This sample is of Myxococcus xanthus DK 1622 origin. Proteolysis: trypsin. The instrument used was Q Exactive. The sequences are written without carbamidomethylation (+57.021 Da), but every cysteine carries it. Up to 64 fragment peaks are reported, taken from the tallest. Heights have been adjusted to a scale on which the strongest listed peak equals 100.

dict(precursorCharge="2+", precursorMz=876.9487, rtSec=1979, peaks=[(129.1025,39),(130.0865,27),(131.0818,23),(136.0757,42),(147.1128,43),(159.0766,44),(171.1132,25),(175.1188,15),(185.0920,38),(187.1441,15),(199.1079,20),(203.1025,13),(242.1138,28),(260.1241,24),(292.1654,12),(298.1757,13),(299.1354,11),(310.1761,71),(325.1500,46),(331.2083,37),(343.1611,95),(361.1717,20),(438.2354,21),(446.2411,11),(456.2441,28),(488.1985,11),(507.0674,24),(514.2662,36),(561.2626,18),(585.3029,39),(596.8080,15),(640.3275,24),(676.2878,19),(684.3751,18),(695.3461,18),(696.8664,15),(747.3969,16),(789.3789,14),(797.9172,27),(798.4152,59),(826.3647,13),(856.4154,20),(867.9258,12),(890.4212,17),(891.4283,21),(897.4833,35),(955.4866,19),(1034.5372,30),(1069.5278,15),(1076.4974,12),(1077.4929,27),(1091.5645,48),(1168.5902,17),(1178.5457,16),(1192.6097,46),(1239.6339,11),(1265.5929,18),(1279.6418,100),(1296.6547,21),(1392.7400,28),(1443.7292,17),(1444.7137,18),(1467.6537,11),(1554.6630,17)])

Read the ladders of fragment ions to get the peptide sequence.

The precursor, m/z 876.9487 with charge state 2+, has neutral mass 1751.883 Da.

y ladder, starting at 19.018 for water plus a proton, read from the C-terminus:
y1 147.1128: +128.0950 = K
y2 310.1761: +163.0633 = Y
y4 514.2662: +204.0901 = maybe F + G; order not shown
y5 585.3029: +71.0367 = A
y6 684.3751: +99.0722 = V
y7 798.4152: +114.0401 = N
y8 897.4833: +99.0681 = V
y9 1034.5372: +137.0539 = H
y10 1091.5645: +57.0273 = G
y11 1192.6097: +101.0452 = T
y12 1279.6418: +87.0321 = S
y13 1392.7400: +113.0982 = L/I
Remaining mass between the last y ion and MH+: 360.15 = an unread stretch

b-ion series, N-terminus onward, starting at 1.007 (a proton):
b2 159.0766: +158.0693 = maybe A + S, or G + T; order not shown
b3 260.1241: +101.0475 = T
b4 361.1717: +101.0476 = T
b 856.4154: +495.2437 = an unread stretch
b 955.4866: +99.0712 = V
b 1069.5278: +114.0412 = N
b 1168.5902: +99.0624 = V
b 1239.6339: +71.0437 = A
b 1296.6547: +57.0208 = G
b 1443.7292: +147.0745 = F
Mass difference, last b ion to MH+ minus H2O: 291.15 = maybe K + Y; order not shown

From these steps alone: (158.0693 Da)TTLSTGHVNVAGFYK. Any L could be I.

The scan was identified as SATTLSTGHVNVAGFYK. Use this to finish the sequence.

SA accounts for the 158.0693 gap (calc. 158.069).
Calculated mass 1751.884 Da; observed 1751.883 Da.

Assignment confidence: 99%
Labelled peaks: y12+ at 1279.6418 | b4-H2O+ at 343.1611 | y2+ at 310.1761 | y7+ at 798.4152 | y10+ at 1091.5645 | y11+ at 1192.6097 | b2+ at 159.0766 | y1+ at 147.1128 | imm. Y at 136.0757 | y5+ at 585.3029 | y1-H2O+ at 129.1025 | internal TT-H2O at 185.0920 | y4+ at 514.2662 | y8+ at 897.4833 | y9+ at 1034.5372 | b5-H2O+ at 456.2441 | b3-H2O+ at 242.1138 | y13+ at 1392.7400 | y1-NH3+ at 130.0865 | y15++ at 797.9172 | internal VA at 171.1132 | b3+ at 260.1241 | y12++ at 640.3275 | a2+ at 131.0818 | b14+ at 1296.6547 | b4+ at 361.1717 | b9+ at 856.4154 | b10+ at 955.4866 | y6+ at 684.3751 | b15+ at 1443.7292 | b12+ at 1168.5902 | y14++ at 747.3969 | y13++ at 696.8664 | b11+ at 1069.5278 | y11++ at 596.8080 | internal TT at 203.1025 | y2-H2O+ at 292.1654 | b13+ at 1239.6339